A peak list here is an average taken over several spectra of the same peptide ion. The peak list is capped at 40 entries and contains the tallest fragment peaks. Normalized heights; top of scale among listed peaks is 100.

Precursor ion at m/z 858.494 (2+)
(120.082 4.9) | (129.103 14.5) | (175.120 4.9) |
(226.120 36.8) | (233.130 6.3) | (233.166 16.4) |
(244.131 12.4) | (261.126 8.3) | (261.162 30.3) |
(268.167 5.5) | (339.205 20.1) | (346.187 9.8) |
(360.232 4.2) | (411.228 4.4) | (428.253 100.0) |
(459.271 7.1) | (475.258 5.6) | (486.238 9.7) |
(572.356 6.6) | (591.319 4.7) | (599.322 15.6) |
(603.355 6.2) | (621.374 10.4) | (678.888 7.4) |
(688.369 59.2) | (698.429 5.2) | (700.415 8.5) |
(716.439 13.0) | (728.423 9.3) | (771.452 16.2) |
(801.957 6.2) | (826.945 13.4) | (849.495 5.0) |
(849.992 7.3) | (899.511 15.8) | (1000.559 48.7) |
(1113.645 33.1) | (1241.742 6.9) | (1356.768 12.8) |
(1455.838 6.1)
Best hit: IFVDKLTQAQLINGR (confidence 99%)
Mods: none; Formula: C77H130N22O22; Theoretical neutral mass: 1714.9730 Da; Matched intensity: 52%; Bonds covered: 13 of 14
Explained peaks: 1000.559 y(9), 1113.645 y(10), 261.162 b(2), 233.166 a(2), 771.452 y(7), 899.511 y(8), 716.439 b(6), 1356.768 y(12), 244.131 internal-DK, 621.374 y(11)^2+, 346.187 y(3), 728.423 y(13)^2+, 700.415 y(6), 678.888 y(12)^2+, 849.992 parent-NH3^2+, 459.271 y(4), 1241.742 y(11), 572.356 y(5), 801.957 y(14)^2+, 603.355 b(5), 1455.838 y(13), 475.258 b(4), 698.429 b(6)-H2O, 849.495 parent-H2O^2+, 175.120 y(1), 120.082 imm(F), 360.232 b(3)

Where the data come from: Sample organism: Escherichia coli. Fragmentation by HCD.